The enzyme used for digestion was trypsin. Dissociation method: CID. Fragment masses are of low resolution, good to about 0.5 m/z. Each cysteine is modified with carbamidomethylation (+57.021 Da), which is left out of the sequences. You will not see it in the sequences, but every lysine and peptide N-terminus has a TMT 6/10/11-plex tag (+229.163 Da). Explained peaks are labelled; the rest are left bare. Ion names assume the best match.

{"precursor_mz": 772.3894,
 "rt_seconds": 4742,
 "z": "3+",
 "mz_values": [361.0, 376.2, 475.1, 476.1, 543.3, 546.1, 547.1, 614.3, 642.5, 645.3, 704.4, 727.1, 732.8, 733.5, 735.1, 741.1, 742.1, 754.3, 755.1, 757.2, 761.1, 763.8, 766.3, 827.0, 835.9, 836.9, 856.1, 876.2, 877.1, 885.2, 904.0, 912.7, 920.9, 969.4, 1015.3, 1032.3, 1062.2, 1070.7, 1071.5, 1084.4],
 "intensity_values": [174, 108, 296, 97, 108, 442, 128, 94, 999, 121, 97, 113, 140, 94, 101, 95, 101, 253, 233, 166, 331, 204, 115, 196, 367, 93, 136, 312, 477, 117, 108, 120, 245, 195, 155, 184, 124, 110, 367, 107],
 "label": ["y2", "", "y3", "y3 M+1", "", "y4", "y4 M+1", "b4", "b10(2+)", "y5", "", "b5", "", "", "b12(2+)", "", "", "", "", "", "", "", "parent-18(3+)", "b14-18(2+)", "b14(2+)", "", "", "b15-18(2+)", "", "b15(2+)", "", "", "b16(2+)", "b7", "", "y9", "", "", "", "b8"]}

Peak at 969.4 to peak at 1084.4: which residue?
Taking the difference yields 115.0, in agreement with aspartate (D), residue mass 115.0.

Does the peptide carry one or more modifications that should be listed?
None to report.

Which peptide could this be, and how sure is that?
SAPELELDQAGENSVANWR - very high, 99%

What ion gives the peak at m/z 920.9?
m/z 920.9 = b16(2+); the first 16 residues (SAPELELDQAGENSVA), charge 2+.

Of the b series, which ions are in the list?
b4, b5, b7, b8, b10, b12, b14, b15 and b16.